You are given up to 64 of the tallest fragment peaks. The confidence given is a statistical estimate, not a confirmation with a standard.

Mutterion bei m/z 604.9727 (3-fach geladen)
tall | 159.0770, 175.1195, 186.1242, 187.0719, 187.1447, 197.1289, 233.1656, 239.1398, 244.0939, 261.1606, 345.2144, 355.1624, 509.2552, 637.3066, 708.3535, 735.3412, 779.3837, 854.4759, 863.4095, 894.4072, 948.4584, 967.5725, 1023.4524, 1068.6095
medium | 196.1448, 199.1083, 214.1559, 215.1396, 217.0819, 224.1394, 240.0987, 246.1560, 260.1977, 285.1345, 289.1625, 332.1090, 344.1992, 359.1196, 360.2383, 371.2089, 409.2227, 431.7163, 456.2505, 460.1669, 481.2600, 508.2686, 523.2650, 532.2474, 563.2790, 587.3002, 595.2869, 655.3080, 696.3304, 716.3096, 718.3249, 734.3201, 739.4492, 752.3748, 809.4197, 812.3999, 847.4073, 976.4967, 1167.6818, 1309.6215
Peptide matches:
#1 DATDDQVTIDSAHAILK	0.99
Molecular formula: C76H125N21O30 | Explained intensity: 25% | Neutral mass: 1811.896 Da
Peak annotations:
| m/z | ion |
|---|---|
| 260.1977 | y2 +LK |
| 187.1447 | y3 2+ +I |
| 739.4492 | y7 |
| 854.4759 | y8 +D |
| 1068.6095 | y10 +TI |
| 1167.6818 | y11 +V |
| 187.0719 | b2 +DA |
| 159.0770 | a2 |
| 332.1090 | int TDD |
| 359.1196 | int DDQ |
| 460.1669 | int TDDQ |
Likely also present: QLFHPEQLITGKEDAANNYAR [z=4] - y1 175.1195, y2 246.1560, y3 409.2227, y4 523.2650, y5 637.3066, b6 752.3748, y7 779.3837, y8 894.4072, y9 1023.4524, y12 1309.6215

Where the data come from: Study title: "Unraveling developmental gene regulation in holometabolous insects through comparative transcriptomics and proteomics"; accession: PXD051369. Taxon: Bombyx mori. Conditions of this sample: material: whole animal; time: pupa, day 3 post-pupation; stage: pupa. The proteins were cleaved with trypsin. Data were collected with HCD fragmentation on Orbitrap Exploris 480.